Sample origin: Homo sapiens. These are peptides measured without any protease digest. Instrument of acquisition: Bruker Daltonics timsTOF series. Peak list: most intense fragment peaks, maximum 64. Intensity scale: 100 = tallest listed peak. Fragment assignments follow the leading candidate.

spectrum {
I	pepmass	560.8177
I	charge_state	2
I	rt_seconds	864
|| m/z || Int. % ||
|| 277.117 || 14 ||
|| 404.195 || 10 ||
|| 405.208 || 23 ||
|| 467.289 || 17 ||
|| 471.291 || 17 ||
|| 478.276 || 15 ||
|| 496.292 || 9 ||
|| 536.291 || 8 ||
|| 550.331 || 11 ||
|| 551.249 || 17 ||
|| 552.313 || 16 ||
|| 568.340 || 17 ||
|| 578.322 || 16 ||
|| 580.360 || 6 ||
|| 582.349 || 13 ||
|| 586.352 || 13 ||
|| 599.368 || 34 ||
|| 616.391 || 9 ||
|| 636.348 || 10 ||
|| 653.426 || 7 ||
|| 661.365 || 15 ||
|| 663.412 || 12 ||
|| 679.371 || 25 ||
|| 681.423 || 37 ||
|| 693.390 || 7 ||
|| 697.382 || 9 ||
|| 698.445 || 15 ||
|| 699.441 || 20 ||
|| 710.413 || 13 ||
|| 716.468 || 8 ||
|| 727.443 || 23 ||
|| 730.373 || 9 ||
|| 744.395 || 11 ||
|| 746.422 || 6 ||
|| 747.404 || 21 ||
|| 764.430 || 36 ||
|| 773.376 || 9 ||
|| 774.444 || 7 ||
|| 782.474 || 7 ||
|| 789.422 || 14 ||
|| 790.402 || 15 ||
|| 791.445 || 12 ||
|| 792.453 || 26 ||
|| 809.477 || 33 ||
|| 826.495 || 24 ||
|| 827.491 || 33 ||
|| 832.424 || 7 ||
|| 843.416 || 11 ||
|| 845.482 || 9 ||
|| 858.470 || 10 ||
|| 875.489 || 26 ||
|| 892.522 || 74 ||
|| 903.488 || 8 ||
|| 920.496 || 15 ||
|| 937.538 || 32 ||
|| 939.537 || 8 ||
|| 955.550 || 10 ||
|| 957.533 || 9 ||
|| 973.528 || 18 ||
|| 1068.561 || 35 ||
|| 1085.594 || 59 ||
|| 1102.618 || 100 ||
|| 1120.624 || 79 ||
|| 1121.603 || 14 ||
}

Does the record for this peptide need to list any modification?
No modification to report.

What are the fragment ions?
1120.62  prec
892.52  y7
681.42  b6-H2O
764.43  y6
827.49  b7
809.48  b7-H2O
937.54  b8-H2O
875.49  y7-NH3
747.40  y6-NH3
699.44  b6
568.34  b5-H2O
471.29  internal-KTLQ
467.29  b4-H2O
552.31  prec-NH3++
478.28  b8++
277.12  y2-NH3
586.35  b5
955.55  b8
404.20  y3-H2O
636.35  y5
496.29  y8++
746.42  y6-H2O

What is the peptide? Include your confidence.
#1 EVKKTLQQF (high)

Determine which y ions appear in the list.
y5, y6, y7 and y8.

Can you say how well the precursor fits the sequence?
By calculation the m/z is 560.8217, which means an error of -7.1 ppm.